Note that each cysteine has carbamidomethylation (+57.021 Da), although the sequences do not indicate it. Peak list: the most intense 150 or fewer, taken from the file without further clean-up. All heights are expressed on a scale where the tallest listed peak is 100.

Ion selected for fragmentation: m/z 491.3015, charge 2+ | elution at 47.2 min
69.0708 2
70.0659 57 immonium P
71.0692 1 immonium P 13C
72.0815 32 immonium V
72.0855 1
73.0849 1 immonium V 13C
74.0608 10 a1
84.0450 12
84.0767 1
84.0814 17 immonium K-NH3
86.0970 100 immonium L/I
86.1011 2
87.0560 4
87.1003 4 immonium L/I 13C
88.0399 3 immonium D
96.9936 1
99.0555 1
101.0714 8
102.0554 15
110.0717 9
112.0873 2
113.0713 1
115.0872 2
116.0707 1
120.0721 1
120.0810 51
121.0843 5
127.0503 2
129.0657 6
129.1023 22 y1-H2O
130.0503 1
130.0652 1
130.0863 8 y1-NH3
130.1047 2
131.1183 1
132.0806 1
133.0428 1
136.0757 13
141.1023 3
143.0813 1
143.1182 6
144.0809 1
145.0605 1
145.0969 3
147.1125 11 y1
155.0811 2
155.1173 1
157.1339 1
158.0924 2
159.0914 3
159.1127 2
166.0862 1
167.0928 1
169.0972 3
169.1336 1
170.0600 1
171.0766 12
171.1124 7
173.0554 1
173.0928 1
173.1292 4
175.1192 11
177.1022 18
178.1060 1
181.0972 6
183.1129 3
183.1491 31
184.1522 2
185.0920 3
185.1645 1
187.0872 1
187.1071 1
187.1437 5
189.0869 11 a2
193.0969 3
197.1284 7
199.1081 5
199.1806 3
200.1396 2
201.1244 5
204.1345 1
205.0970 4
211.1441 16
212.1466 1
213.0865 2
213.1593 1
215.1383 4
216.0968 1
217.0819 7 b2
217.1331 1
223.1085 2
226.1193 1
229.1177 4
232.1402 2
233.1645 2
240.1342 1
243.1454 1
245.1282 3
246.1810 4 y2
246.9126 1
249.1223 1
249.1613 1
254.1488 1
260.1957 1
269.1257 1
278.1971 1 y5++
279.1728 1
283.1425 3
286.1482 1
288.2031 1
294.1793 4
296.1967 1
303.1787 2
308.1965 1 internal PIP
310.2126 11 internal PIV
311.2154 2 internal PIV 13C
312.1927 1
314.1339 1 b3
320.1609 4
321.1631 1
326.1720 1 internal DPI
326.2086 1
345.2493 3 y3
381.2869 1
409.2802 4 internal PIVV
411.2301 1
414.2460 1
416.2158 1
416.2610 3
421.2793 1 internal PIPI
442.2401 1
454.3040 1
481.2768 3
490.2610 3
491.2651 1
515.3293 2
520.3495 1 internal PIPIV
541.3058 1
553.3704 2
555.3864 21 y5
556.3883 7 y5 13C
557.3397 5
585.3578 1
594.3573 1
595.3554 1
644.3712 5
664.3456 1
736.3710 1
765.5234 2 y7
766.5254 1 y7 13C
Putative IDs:
1) TDPIPIVVK - secure, 99%
Explained intensity: 45% | Cleavages seen: 6 of 8 | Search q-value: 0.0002 | Source protein: G patch domain-containing protein 8 (GPATCH8, Q9UKJ3) | Position in protein: 67-75 | Residues the ladder does not order: T1-D2, P5-I6

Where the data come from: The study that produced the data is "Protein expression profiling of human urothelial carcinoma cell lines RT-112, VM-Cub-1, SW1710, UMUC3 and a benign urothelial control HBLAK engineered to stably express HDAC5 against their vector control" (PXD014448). The sample is from Homo sapiens. The sample: strain: HBLAK; material: cultured cells; genotype: empty vector control; health: benign urothelial; medium: CnT-Prime epithelial culture medium. Enzyme used for proteolysis: trypsin. Peptides were fragmented with HCD and the spectra were recorded on Q Exactive.